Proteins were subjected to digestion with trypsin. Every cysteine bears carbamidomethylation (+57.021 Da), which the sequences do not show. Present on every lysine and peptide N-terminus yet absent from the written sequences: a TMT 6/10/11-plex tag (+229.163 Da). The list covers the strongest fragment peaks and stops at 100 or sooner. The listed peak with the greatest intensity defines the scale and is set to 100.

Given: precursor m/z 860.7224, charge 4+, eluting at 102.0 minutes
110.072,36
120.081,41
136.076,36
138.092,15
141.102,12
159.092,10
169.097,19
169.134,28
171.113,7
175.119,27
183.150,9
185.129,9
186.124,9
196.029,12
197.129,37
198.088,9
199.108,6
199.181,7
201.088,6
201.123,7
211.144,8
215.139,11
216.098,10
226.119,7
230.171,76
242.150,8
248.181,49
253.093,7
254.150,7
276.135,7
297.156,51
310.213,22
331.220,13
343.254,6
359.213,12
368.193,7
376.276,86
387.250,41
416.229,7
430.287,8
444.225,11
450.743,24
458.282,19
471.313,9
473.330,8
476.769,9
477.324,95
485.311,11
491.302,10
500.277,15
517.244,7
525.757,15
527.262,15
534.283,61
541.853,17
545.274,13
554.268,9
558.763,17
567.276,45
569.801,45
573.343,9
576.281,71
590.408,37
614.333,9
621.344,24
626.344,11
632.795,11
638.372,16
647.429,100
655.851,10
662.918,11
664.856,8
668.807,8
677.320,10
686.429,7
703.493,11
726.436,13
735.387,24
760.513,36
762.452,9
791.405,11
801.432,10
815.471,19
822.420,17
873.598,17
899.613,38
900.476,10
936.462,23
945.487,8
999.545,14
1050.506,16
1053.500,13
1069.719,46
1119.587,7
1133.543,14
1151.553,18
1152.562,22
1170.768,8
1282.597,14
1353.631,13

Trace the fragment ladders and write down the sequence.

The precursor at m/z 860.7224, charge 4+, has a neutral mass of 3438.860 Da.

From a start of water plus a proton (19.018), the y ions read from the C-terminal end:
y1 376.276: +357.258 = K(+229.16)
y2 477.324: +101.048 = T
y3 590.408: +113.084 = L/I
y4 647.429: +57.021 = G
y5 760.513: +113.084 = L/I
y6 873.598: +113.085 = L/I
y8 1069.719: +196.121 = possibly P + V
y9 1170.768: +101.049 = T
Last y ion to MH+: 2269.10 = an unresolved gap

b series read N-terminus first; origin at a proton (1.007):
b1 359.213: +358.206 = E with the terminal +229.16
b2 458.282: +99.069 = V
b3 621.344: +163.062 = Y
b4 735.387: +114.043 = N
b5 822.420: +87.033 = S
b6 936.462: +114.042 = N
b7 1050.506: +114.044 = N
b8 1151.553: +101.047 = T
b9 1282.597: +131.044 = M
b10 1353.631: +71.034 = A

The complement of y 1170.768 lies 916.48 from b 1353.631: an unresolved gap

The steps fix EVYNSNNTMA(916.48 Da)T(196.121 Da)LLGLTK, where a mass stands for residues that they leave open. L is written for L/I.

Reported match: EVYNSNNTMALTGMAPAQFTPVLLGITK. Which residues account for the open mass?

LTGMAPAQF weighs 916.448, for the gap of 916.48.
PV weighs 196.121, for the gap of 196.121.
Total: 3438.830 Da calculated, 3438.860 Da from the precursor.

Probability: 0.90
Fragment annotation:
120.081: Imm-F
136.076: Imm-Y
230.171: tag ion
297.156: PAQ internal
310.213: PVL internal
331.220: a1
359.213: b1
368.193: APAQ internal
376.276: y1
430.287: a2
444.225: PAQF internal
458.282: b2
477.324: y2
545.274: PAQFT internal
590.408: y3
621.344: b3
647.429: y4
735.387: b4
760.513: y5
822.420: b5
873.598: y6
936.462: b6
1050.506: b7
1069.719: y8
1133.543: b8-H2O
1151.553: b8
1152.562: b8 isotope
1170.768: y9
1282.597: b9
1353.631: b10